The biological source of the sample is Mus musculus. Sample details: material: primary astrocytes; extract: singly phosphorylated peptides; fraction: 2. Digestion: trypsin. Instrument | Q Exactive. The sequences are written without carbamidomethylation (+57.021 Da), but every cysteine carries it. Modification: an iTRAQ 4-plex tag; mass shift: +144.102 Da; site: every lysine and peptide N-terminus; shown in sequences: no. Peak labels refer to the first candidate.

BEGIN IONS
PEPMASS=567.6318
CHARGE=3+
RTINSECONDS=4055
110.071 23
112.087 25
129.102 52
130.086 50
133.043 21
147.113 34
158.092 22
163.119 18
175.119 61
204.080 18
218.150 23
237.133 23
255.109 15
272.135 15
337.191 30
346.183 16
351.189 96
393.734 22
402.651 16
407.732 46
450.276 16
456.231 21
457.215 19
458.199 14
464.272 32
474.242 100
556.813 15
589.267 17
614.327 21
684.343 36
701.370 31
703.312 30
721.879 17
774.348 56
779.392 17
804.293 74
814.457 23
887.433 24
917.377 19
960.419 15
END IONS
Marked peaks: 175.119 y1, 346.183 y3, 474.242 y4, 589.267 y5, 703.312 y6, 774.348 y7, 887.433 y8, 237.133 b3++, 701.370 b5, 351.189 b5++, 814.457 b6, 407.732 b6++, 464.272 b7++, 556.813 b9++, 614.327 b10++, 158.092 y1-NH3, 272.135 y2-NH3, 457.215 y4-NH3, 456.231 b3-NH3, 684.343 b5-NH3, 112.087 R-NH3 immonium
Proposed peptides:
1) N(deam)GRVEIIANDQGNR | probable, 90%
Formula: C66[13C]3H117N24[15N]O25 | Intensity explained: 60% | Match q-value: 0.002 | Taxon: Mus musculus | Stretches of unproven order: N1-R3, V4-E5, G12-N13